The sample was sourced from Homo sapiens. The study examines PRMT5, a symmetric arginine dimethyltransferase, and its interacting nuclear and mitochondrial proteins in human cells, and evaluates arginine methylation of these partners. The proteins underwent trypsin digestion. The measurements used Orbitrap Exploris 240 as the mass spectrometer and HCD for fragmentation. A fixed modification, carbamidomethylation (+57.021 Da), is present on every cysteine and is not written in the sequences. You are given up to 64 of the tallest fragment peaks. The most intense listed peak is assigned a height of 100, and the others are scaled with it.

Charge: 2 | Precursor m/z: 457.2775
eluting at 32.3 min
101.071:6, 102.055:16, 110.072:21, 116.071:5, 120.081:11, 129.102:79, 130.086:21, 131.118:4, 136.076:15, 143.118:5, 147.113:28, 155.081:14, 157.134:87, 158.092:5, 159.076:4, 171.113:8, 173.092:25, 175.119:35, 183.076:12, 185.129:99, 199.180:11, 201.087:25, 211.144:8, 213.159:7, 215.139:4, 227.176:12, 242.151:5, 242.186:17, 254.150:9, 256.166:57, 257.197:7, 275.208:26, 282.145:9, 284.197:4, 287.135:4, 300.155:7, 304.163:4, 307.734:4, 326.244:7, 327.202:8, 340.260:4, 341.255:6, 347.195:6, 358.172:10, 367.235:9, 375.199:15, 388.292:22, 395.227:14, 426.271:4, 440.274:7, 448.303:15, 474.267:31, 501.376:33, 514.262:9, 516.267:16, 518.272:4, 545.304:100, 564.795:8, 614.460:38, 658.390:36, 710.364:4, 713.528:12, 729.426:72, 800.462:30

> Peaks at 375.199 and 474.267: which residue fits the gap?
The gap is 99.068, which matches valine (V), residue mass 99.068.

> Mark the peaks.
{"imm. E": 102.055, "internal-AV-CO": 143.118, "a2": 157.134, "y1-NH3": 158.092, "internal-AV": 171.113, "internal-AE-CO": 173.092, "y1": 175.119, "internal-AE-H2O": 183.076, "b2": 185.129, "internal-AE": 201.087, "internal-AVA": 242.151, "b3": 256.166, "internal-VAE-H2O": 282.145, "internal-IAV": 284.197, "y2-NH3": 287.135, "internal-VAE": 300.155, "y2": 304.163, "internal-AAIA": 327.202, "y3-NH3": 358.172, "y3": 375.199, "y4": 474.267, "y5": 545.304, "y6": 658.390, "y7": 729.426, "y8": 800.462}

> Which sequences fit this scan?
1. LAAIAVAER 99%